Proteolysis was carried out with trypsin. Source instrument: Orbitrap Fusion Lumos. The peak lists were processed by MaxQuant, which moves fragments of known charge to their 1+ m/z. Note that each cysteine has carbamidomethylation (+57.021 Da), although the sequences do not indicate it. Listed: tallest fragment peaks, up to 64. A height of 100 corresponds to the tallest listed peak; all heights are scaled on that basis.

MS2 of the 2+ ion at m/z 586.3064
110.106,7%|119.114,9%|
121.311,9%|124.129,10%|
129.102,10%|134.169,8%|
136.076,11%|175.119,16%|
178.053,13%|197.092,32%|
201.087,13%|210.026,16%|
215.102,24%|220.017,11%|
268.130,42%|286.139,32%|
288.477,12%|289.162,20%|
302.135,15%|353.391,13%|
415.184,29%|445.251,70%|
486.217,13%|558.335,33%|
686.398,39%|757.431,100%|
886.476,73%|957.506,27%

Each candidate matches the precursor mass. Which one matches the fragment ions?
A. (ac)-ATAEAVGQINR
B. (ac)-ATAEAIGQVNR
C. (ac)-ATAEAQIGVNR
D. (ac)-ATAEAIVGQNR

Answer: C, (ac)-ATAEAQIGVNR.

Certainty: 99%
Explained peaks:
175.12,y1
197.09,b2-H2O
201.09,internal AE
215.10,b2
268.13,b3-H2O
286.14,b3
289.16,y2
302.14,internal TAE
415.18,b4
445.25,y4
486.22,b5
558.34,y5
686.40,y6
757.43,y7
886.48,y8
957.51,y9